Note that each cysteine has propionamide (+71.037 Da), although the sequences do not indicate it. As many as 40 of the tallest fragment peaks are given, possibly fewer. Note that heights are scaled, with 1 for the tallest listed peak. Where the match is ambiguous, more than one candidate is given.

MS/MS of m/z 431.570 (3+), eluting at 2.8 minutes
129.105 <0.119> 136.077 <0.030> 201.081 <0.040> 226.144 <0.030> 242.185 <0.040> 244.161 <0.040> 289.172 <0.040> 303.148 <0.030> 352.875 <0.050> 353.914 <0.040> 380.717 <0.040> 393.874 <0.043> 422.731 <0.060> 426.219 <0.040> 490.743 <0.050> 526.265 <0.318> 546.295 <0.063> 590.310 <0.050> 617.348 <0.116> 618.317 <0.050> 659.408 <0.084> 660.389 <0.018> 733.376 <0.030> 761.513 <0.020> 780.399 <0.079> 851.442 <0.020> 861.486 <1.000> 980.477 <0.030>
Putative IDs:
  LKAEAYAEKNR | high
PTMs: none; Formula: C56H93N17O18; Calculated monoisotopic mass: 1291.6884 Da; Cleavages seen: 7 of 10; From protein: Myomesin-2 (myom2b, A0A8P4G035); Residues: 1246-1256; Measured neutral mass: 1291.688 Da
Fragment matches: [(546.295, "y4"), (617.348, "y5"), (780.399, "y6"), (851.442, "y7"), (426.219, "y7 2+"), (980.477, "y8"), (490.743, "y8 2+"), (526.265, "y9 2+"), (590.310, "y10 2+"), (393.874, "y10 3+"), (242.185, "b2"), (136.077, "immonium Y")]

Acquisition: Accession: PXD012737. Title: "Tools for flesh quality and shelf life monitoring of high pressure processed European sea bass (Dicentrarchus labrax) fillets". Sample organism: Dicentrarchus labrax. Conditions of this sample: run type: pooled QC. The protein sample was treated with trypsin for digestion. Mass spectrometer: TripleTOF 5600.